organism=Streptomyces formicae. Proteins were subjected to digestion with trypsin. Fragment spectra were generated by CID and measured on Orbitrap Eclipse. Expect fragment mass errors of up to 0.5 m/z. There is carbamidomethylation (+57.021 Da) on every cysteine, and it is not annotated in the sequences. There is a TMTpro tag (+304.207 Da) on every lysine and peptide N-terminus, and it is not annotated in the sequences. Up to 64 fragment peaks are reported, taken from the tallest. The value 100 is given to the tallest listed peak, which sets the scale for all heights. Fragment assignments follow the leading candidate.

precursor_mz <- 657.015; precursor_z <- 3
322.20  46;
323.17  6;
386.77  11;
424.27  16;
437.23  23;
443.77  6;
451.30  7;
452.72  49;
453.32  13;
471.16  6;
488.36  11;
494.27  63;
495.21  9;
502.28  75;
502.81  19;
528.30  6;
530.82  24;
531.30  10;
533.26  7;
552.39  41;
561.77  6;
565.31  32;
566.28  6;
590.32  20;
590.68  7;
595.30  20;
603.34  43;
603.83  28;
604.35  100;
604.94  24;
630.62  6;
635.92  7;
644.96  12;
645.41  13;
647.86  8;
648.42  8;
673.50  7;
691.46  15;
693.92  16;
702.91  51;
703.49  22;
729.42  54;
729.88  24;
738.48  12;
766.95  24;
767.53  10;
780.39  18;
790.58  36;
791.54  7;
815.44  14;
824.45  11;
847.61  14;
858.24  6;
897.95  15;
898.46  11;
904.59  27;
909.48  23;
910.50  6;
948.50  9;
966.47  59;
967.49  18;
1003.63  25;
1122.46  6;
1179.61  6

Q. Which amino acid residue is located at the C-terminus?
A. R, that is, arginine.

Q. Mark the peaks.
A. y2+ 322.20, y3+ 437.23, y4+ 494.27, y5+ 565.31, y7+ 780.39, y8+ 909.48, y9+ 966.47, y10++ 533.26, y11+ 1122.46, y11++ 561.77, y12+ 1179.61, b4+ 691.46, b5+ 790.58, b6+ 847.61, b7+ 904.59, b8+ 1003.63, b8++ 502.28, b9++ 530.82, b10++ 595.30, b12++ 702.91, b14++ 766.95, b15++ 824.45, b16++ 897.95, y9-H2O+ 948.50, b4-H2O+ 673.50, b12-H2O++ 693.92, b13-H2O++ 729.42, b15-H2O++ 815.44, y12++ or b3+ 590.32, y4+ isotope 495.21, y5+ isotope 566.28, b5+ isotope 791.54, y8+ isotope 910.50, y9+ isotope 967.49

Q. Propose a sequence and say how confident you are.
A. {"ATLTVGGVGEQSAGDFR": "99%"}

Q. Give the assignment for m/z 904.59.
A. mz=904.59; ion=b7+; description=the first 7 residues (ATLTVGG), charge 1+

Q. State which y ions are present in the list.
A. y2, y3, y4, y5, y7, y8, y9, y10, y11 and y12.

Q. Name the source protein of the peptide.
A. Aldehyde dehydrogenase (KY5_6966c, A0A291QKI1), residues 73 to 89.

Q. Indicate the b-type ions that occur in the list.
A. b4, b5, b6, b7, b8, b9, b10, b12, b14, b15 and b16.